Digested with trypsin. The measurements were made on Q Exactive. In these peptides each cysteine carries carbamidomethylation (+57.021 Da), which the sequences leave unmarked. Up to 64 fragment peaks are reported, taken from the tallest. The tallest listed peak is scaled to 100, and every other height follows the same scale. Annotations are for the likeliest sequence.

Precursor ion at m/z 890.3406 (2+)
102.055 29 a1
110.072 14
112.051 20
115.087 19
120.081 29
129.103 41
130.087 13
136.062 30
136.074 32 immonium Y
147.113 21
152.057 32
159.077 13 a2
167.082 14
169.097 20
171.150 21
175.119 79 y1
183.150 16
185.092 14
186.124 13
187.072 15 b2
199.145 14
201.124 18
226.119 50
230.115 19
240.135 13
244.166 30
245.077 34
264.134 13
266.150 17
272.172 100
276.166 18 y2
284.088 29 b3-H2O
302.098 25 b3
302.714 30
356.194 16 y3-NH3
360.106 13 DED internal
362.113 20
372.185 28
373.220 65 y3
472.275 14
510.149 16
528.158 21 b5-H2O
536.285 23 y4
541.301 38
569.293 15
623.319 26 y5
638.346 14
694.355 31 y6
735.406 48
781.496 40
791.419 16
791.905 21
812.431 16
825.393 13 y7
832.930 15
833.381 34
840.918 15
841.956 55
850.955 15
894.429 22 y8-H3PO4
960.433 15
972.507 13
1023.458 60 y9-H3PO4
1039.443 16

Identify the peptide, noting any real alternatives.
EGDEDIES(ph)MASYPTR - 0.99

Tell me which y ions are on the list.
y1, y2, y3, y4, y5, y6 and y7.